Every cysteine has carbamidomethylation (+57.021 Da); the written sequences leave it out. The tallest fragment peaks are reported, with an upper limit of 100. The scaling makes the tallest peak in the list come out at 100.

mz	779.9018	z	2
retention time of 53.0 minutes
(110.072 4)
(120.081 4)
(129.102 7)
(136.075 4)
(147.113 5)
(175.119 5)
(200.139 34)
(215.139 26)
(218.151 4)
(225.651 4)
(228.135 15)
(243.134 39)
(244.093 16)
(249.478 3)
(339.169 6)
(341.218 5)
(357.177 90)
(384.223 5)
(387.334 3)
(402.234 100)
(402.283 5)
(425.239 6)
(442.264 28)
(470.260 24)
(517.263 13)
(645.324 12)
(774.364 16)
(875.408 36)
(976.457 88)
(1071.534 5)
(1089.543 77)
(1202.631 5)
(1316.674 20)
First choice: IENLLTTEQDPSAK
Estimated confidence: 0.50
Next best: IENILTTEQDPSAK (confidence 0.50)
Fragment ions, assuming the first:
* 129.102 = y1-H2O
* 147.113 = y1
* 200.139 = y2-H2O
* 215.139 = a2
* 218.151 = y2
* 228.135 = int(NL)
* 243.134 = b2
* 244.093 = int(EN)
* 339.169 = b3-H2O
* 341.218 = int(NLL)
* 357.177 = b3
* 384.223 = y4-H2O
* 402.234 = y4
* 442.264 = a4
* 470.260 = b4
* 517.263 = y5
* 645.324 = y6
* 774.364 = y7
* 875.408 = y8
* 976.457 = y9
* 1071.534 = y10-H2O
* 1089.543 = y10
* 1202.631 = y11
* 1316.674 = y12

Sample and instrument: This sample is of Solanum lycopersicum origin. Recorded for this sample: strain: Micro-Tom; material: stamens from 10 mm floral buds. Peptides were produced with trypsin as the protease. The data come from Q Exactive.